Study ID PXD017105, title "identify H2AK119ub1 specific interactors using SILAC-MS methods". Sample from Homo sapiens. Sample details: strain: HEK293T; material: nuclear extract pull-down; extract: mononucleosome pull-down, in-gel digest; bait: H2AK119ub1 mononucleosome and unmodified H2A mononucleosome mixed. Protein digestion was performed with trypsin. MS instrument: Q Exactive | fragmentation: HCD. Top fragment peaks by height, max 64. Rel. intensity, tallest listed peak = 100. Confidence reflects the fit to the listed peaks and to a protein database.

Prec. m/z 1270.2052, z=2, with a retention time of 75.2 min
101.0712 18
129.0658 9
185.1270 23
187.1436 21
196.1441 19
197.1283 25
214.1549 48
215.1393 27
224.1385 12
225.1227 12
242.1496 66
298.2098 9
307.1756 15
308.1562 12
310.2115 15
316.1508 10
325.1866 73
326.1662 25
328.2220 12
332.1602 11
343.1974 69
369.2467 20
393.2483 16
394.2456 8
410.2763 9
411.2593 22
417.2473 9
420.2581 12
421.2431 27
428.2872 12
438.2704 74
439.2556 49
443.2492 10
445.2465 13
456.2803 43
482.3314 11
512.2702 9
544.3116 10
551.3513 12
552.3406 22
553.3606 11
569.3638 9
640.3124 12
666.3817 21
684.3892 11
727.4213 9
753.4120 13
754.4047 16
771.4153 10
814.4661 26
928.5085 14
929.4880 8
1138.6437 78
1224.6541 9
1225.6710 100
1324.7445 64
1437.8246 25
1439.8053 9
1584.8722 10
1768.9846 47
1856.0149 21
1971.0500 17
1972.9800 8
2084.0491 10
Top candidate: QITIIDSPSFIVSPLNSSSALALR[Label:13C(6)15N(4)]
Certainty: 99%
Modified residues: a heavy SILAC label on R24
Chemical formula: C107[13C]6H189N25[15N]4O36
Error: +1.0 ppm
Backbone bonds with an ion: 19 of 23
Peaks accounted for:
101.0712 → a1
185.1270 → y1
187.1436 → internal IT-CO
197.1283 → internal IT-H2O
214.1549 → a2
215.1393 → internal IT
224.1385 → b2-H2O
225.1227 → b2-NH3
242.1496 → b2
298.2098 → y2
310.2115 → internal ITI-H2O
316.1508 → internal IDS
325.1866 → b3-H2O
326.1662 → b3-NH3
328.2220 → internal ITI
332.1602 → internal PSF
343.1974 → b3
369.2467 → y3
428.2872 → a4
438.2704 → b4-H2O
439.2556 → b4-NH3
443.2492 → internal TIID
445.2465 → internal PSFI
456.2803 → b4
482.3314 → y4
544.3116 → internal PSFIV
551.3513 → b5-H2O
552.3406 → b5-NH3
553.3606 → y5
569.3638 → b5
666.3817 → b6-H2O
684.3892 → b6
727.4213 → y7
753.4120 → b7-H2O
754.4047 → b7-NH3
771.4153 → b7
814.4661 → y8
928.5085 → y9
1138.6437 → y11
1225.6710 → y12
1324.7445 → y13
1437.8246 → y14
1584.8722 → y15
1768.9846 → y17
1856.0149 → y18
1971.0500 → y19